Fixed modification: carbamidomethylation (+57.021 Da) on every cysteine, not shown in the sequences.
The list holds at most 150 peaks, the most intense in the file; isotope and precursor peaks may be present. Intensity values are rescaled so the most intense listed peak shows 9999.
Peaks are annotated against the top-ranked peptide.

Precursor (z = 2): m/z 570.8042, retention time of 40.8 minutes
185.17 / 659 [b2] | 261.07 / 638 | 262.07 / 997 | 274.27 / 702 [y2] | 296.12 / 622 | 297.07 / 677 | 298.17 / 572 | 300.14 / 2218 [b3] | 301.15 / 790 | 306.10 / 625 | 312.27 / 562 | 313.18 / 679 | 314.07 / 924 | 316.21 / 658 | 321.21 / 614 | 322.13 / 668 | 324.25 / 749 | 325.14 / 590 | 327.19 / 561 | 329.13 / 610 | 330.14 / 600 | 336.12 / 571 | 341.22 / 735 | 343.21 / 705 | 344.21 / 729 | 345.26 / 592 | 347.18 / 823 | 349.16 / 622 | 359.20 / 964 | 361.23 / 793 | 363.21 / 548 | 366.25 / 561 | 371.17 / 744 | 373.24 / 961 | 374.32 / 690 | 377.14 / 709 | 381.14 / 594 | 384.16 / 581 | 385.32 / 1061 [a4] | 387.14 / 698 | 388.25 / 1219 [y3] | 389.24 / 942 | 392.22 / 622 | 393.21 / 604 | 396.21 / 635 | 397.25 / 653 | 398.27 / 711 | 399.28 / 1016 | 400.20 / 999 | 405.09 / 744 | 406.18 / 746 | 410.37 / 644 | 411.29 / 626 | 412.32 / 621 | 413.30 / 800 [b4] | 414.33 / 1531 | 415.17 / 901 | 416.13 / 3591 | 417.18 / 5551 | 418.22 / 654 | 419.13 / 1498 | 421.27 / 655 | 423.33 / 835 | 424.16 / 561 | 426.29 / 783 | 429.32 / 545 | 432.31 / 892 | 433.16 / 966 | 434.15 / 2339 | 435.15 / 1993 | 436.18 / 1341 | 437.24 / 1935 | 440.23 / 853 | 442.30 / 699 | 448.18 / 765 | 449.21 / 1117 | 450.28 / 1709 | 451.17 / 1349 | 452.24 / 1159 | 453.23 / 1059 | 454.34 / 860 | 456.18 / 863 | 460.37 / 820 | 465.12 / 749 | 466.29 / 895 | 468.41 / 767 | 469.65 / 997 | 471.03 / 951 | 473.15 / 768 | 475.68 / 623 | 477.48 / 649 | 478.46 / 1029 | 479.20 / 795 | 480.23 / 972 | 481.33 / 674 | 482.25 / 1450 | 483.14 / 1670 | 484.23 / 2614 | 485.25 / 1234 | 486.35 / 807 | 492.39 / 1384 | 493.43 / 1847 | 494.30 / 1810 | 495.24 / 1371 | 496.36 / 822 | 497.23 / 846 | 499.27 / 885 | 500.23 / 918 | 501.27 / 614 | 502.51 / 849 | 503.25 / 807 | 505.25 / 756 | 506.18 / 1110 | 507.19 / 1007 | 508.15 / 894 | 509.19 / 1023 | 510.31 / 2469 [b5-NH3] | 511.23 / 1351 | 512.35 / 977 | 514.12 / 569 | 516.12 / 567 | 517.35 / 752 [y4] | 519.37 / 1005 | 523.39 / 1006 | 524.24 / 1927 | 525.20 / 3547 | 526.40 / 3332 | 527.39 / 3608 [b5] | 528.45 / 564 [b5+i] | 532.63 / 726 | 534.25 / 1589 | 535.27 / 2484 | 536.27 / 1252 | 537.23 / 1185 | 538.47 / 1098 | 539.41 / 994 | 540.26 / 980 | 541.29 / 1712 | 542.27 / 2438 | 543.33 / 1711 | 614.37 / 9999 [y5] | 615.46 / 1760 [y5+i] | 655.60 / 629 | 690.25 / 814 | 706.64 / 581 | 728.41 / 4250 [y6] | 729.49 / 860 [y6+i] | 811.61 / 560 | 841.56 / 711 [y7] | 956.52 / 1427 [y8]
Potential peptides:
- ALDLNPENVR (99%)
Precursor error: +0.3 ppm
Matched intensity: 19%
Backbone bonds with an ion: 7 of 9
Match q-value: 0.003
Order not shown by the fragments: A1-L2, V9-R10

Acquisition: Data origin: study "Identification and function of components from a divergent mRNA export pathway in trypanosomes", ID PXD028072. The sample was taken from Trypanosoma cruzi Dm28c. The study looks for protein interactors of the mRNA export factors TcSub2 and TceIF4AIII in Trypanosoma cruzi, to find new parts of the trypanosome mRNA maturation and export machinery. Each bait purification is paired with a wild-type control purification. Recorded for this sample: strain: Dm28c; genotype: wild type. The digest was prepared with trypsin. Spectra were acquired on LTQ Orbitrap XL ETD. Fragment m/z values are accurate only to about 0.5.